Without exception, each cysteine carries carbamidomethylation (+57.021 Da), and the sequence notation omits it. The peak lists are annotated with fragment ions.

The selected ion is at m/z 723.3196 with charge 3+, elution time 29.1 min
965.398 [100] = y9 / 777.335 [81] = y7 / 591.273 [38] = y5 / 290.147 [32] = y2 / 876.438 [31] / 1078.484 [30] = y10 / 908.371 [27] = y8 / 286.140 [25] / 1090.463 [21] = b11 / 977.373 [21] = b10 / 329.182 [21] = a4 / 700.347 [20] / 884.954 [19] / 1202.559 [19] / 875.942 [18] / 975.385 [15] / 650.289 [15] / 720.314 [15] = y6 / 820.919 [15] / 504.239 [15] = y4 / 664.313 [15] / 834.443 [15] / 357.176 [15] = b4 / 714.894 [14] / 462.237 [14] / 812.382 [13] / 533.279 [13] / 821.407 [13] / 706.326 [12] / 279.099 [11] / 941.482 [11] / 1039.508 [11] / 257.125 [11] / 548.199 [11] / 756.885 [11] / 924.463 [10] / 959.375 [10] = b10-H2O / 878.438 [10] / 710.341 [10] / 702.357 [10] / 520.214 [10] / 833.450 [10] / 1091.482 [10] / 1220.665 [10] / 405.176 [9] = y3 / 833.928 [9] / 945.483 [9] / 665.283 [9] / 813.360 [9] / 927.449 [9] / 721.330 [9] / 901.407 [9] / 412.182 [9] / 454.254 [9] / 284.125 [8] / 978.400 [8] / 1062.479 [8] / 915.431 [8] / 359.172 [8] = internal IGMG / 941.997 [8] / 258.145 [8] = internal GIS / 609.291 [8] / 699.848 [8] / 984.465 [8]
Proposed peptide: DAGISVCCGGIIGMGESVDDR, probability 99%
Mods: only the fixed ones
Theoretical neutral mass: 2166.9344 Da
Error: +1.2 ppm
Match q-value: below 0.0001
Protein: Biotin synthase (bioB, Q1DCV9)
Organism: Myxococcus xanthus
Residues the ladder does not order: D1-I4, S5-G10, D20-R21

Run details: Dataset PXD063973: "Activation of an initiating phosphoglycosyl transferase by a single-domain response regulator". The specimen is from Myxococcus xanthus DK 1622. The peptides result from digestion with trypsin. These are HCD spectra acquired on Orbitrap Exploris 480.